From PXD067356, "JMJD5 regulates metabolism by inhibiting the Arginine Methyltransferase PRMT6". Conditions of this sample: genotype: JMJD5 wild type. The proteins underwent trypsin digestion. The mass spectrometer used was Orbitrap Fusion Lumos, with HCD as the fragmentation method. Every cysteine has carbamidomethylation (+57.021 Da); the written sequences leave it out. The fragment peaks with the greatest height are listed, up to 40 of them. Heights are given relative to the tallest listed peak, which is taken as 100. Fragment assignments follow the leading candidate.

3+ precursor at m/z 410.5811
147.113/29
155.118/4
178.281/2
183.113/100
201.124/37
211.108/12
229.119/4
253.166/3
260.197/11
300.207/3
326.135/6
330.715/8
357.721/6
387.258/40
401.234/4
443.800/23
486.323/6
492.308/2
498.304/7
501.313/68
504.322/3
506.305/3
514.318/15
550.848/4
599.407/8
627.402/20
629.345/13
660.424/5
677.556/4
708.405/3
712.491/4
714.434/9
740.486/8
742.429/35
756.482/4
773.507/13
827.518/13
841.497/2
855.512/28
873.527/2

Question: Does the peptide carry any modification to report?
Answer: No, none to report.

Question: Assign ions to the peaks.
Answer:
- y1, 147.113
- a2, 201.124
- b2-H2O, 211.108
- b2, 229.119
- y2, 260.197
- b3-H2O, 326.135
- y5^2, 330.715
- y6^2, 387.258
- int(LRM), 401.234
- y7^2, 443.800
- y8-H2O^2, 492.308
- int(DILR), 498.304
- y8^2, 501.313
- y4, 504.322
- int(ILRM), 514.318
- y9^2, 550.848
- y5, 660.424
- b6-H2O, 708.405
- y6-NH3, 756.482
- y6, 773.507

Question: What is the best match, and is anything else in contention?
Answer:
* EVDILRMLIK (prob. 99%)

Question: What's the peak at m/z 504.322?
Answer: The signal at m/z 504.322 corresponds to y4, namely the last 4 residues (MLIK), charge 1+.

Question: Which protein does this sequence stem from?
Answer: mRNA-decapping enzyme 1B (DCP1B, Q8IZD4, Homo sapiens), residues 158 to 167.